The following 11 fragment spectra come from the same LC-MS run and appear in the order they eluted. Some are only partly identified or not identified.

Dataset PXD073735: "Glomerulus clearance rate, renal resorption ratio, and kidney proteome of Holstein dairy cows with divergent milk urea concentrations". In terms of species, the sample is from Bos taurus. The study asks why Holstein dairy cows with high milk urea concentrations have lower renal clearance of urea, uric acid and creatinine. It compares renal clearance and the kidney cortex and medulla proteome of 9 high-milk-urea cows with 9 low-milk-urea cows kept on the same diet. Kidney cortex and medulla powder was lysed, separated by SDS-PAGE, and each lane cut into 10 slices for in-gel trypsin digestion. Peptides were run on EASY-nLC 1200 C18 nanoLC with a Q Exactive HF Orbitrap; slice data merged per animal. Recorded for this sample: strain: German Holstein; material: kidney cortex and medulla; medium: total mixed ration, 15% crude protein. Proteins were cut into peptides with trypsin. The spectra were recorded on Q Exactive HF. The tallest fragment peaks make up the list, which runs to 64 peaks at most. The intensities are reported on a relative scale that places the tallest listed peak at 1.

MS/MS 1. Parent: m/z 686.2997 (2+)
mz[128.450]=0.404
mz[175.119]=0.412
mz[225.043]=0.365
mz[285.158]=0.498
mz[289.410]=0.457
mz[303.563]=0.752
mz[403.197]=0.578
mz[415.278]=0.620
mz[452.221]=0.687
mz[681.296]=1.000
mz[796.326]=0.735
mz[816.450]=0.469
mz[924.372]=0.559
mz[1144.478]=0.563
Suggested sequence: LNGYQDGGDSW[Trp->Kynurenin]R - 85%
Cleavages seen: 7 of 11
Peak annotations: 175.12: y_1; 285.16: b_3; 452.22: y_3; 681.30: y_6; 796.33: y_7; 924.37: y_8; 1144.48: y_10

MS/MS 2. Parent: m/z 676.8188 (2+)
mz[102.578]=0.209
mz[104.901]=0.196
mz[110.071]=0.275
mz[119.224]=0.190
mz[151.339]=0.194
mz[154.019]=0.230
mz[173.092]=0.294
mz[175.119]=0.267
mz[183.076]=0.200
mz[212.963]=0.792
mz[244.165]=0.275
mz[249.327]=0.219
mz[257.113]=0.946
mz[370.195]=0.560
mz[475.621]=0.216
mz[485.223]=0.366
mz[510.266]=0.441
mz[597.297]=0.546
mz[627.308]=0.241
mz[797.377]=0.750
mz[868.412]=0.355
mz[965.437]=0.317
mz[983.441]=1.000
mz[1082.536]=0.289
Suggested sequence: [Formyl]-EVIDAAESPEHK - 90%
Cleavages seen: 6 of 11
Peak annotations: 110.07: imm. H; 257.11: b_2; 370.20: b_3; 485.22: b_4; 510.27: y_4; 597.30: y_5; 797.38: y_7; 868.41: y_8; 965.44: y_9-18; 983.44: y_9

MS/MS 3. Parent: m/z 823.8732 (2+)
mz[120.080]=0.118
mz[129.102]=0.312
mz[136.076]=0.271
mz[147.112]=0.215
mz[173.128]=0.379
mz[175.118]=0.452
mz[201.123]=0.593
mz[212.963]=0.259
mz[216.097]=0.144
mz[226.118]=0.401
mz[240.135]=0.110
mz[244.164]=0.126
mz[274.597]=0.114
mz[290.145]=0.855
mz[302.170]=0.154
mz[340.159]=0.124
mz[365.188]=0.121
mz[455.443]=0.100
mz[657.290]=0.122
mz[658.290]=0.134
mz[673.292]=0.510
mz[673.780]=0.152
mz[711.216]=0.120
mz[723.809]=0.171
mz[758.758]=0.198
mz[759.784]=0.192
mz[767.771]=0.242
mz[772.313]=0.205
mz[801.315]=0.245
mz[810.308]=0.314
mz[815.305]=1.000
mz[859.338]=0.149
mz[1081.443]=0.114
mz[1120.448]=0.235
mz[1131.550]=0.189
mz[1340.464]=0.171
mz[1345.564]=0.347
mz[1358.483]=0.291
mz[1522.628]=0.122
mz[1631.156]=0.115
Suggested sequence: TVTPQNFSN[Deamidated]YESMK - 99%
Cleavages seen: 8 of 13
Peak annotations: 120.08: imm. F; 129.10: y_1-18; 136.08: imm. Y; 147.11: y_1; 173.13: a_2; 201.12: b_2; 302.17: b_3; 340.16: PQN internal; 365.19: y_3; 657.29: y_5; 673.29: y_11(2+); 723.81: y_12(2+); 772.31: y_6; 859.34: y_7; 1120.45: y_9; 1345.56: y_11

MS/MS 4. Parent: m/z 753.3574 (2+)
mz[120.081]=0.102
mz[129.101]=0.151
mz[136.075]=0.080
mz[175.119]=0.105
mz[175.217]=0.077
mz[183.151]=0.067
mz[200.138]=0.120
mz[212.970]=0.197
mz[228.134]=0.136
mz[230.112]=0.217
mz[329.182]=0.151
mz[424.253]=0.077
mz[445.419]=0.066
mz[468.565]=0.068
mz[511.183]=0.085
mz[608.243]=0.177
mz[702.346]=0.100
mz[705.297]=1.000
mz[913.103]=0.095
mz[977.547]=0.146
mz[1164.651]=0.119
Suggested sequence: TQVMELVPPANC[Trioxidation]R - 85%
Cleavages seen: 7 of 12
Peak annotations: 175.12: y_1; 200.14: QV-28 internal; 228.13: QV internal; 230.11: b_2; 329.18: b_3; 511.18: y_4; 608.24: y_5; 702.35: b_6; 705.30: y_6

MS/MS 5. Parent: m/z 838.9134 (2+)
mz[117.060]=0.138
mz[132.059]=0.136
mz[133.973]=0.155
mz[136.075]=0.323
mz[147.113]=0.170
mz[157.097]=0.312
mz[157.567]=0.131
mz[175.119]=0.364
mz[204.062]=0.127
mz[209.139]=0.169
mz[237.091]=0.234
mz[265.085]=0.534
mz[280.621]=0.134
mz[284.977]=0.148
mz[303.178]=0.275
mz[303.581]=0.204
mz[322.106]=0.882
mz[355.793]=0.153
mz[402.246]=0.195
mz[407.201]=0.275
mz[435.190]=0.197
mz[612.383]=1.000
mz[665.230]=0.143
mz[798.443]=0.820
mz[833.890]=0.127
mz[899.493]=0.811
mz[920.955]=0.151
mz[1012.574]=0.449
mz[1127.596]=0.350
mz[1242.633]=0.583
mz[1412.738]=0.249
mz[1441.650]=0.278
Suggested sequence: TM[Dioxidation]GIDDLTGEPLVQR - 85%
Cleavages seen: 11 of 14
Peak annotations: 175.12: y_1; 237.09: a_2; 265.09: b_2; 303.18: y_2; 322.11: b_3; 402.25: y_3; 435.19: b_4; 612.38: y_5; 798.44: y_7; 899.49: y_8; 1012.57: y_9; 1127.60: y_10; 1242.63: y_11; 1412.74: y_13

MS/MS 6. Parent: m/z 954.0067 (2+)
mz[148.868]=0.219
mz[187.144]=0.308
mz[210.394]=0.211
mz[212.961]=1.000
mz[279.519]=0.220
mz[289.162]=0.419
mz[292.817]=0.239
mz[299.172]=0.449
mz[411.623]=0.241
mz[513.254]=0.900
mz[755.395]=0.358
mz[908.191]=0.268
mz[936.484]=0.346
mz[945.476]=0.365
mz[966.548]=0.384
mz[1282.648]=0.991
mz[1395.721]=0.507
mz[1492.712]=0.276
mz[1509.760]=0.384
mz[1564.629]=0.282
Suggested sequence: LANVNLSNDLNLLSHGGR - 90%
Cleavages seen: 7 of 17
Peak annotations: 289.16: y_3; 299.17: b_3; 513.25: y_5; 755.40: y_14(2+); 966.55: y_9; 1282.65: y_12; 1395.72: y_13

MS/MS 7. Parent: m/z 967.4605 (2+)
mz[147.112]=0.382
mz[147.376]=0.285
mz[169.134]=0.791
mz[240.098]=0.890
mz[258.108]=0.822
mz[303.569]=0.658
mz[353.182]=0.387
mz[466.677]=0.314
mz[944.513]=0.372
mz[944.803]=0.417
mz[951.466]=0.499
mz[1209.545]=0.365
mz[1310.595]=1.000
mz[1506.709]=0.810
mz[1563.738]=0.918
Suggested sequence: EQLGPVTQ[Deamidated]EFWDNLEK - 85%
Cleavages seen: 7 of 15
Peak annotations: 147.11: y_1; 240.10: b_2-18; 258.11: b_2; 353.18: b_3-18; 951.47: y_7; 1209.55: y_9; 1310.60: y_10; 1506.71: y_12; 1563.74: y_13

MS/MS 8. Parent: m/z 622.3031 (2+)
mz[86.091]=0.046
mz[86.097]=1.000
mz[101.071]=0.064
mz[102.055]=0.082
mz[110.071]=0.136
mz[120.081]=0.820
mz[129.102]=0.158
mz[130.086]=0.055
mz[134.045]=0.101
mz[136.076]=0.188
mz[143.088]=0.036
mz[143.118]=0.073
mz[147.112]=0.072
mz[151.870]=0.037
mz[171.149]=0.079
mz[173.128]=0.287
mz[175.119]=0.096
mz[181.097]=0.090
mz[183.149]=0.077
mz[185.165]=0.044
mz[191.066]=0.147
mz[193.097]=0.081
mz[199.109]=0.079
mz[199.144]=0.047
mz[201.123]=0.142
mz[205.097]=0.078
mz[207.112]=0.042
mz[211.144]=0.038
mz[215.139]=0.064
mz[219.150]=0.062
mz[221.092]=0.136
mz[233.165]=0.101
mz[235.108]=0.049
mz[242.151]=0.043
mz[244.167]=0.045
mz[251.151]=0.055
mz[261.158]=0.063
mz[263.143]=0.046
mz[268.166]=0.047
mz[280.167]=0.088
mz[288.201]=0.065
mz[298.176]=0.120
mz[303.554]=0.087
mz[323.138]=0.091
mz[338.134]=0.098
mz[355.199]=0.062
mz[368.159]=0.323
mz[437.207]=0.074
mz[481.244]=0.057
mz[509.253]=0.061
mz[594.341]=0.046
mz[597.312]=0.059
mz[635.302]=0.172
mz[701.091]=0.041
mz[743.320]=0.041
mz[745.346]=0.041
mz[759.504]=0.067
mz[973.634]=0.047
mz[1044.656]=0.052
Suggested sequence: GYFIQPTVFGD - 99%
Cleavages seen: 8 of 10
Peak annotations: 86.10: imm. L/I; 101.07: imm. Q; 120.08: imm. F; 134.05: y_1; 136.08: imm. Y; 173.13: TV-28 internal; 181.10: PT-18 internal; 191.07: y_2; 193.10: a_2; 199.11: PT internal; 201.12: TV internal; 205.10: FG internal; 221.09: b_2; 233.17: FI-28 internal; 242.15: IQ internal; 261.16: FI internal; 280.17: PTV-18 internal; 298.18: PTV internal; 338.13: y_3; 368.16: b_3; 437.21: y_4; 481.24: b_4; 635.30: y_6; 745.35: y_7-18

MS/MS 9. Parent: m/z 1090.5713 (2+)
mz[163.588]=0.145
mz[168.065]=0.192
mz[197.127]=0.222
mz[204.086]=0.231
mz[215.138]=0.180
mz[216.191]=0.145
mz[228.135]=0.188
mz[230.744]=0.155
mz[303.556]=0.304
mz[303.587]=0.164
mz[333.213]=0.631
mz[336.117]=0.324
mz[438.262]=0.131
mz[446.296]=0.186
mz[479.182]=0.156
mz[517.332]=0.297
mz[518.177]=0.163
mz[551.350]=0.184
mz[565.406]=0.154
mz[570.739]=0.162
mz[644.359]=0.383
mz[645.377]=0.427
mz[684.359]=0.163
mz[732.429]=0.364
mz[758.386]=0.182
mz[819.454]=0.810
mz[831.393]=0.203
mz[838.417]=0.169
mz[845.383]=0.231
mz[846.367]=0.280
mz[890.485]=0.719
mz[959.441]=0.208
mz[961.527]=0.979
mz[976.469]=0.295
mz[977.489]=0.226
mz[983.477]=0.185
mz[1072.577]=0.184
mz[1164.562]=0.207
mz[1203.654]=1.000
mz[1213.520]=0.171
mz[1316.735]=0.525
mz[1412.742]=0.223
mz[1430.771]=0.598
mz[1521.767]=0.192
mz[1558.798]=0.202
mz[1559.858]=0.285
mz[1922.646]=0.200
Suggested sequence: LTYGDAQNLLEAASSGAALSVK at M+1 - 99%
Cleavages seen: 11 of 21
Peak annotations: 197.13: b_2-18; 215.14: b_2; 228.14: NL internal; 333.21: y_3; 336.12: YGD internal; 446.30: y_4; 517.33: y_5; 732.43: y_8; 819.45: y_9; 845.38: b_8-18; 846.37: b_8-17; 890.49: y_10; 959.44: b_9-17; 961.53: y_11; 976.47: b_9; 1203.65: y_13; 1316.74: y_14; 1430.77: y_15

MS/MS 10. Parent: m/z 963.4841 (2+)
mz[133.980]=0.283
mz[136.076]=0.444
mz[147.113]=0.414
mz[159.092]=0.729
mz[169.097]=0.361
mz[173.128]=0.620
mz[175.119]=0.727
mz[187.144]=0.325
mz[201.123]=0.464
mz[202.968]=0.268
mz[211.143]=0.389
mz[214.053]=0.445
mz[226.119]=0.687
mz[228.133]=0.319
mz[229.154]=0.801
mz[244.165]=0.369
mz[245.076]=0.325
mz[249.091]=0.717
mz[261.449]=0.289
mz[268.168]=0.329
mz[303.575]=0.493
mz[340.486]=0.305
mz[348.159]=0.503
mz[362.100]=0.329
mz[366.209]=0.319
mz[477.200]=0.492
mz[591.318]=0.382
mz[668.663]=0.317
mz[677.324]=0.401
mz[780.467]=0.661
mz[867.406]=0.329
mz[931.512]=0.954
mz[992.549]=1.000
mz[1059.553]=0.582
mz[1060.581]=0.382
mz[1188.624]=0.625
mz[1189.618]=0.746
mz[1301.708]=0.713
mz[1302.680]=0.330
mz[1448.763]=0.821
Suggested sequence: TM[Oxidation]VEFLEQGEATLSVVR at M+1 - 85%
Cleavages seen: 7 of 16
Peak annotations: 175.12: y_1; 249.09: b_2; 348.16: b_3; 477.20: b_4; 931.51: y_9; 1188.62: y_11; 1189.62: y_11 M+1; 1301.71: y_12; 1448.76: y_13

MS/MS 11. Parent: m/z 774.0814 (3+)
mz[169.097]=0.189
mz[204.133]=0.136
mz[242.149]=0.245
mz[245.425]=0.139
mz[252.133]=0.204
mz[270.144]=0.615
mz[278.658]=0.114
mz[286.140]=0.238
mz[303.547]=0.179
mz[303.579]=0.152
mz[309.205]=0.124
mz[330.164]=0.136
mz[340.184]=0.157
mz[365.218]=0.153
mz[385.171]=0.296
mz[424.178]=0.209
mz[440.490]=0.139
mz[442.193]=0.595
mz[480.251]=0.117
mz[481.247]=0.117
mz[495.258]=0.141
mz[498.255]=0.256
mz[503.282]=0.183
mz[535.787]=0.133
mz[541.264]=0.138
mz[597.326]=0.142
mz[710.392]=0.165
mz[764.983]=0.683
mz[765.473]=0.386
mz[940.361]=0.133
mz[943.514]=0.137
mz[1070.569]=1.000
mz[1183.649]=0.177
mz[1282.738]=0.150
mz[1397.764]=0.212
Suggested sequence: [Formyl]-QLDGVPATIDVLPEIVEAVEGK - 40%
Peak annotations: 169.10: PA internal; 204.13: y_2; 242.15: a_2; 252.13: b_2-18; 270.14: b_2; 286.14: LDG internal; 330.16: TID internal; 340.18: LPE internal; 385.17: b_3; 424.18: b_4-18; 442.19: b_4; 498.26: PATID internal; 503.28: y_5; 535.79: y_10(2+); 541.26: b_5; 597.33: PATIDV internal; 1070.57: y_10; 1183.65: y_11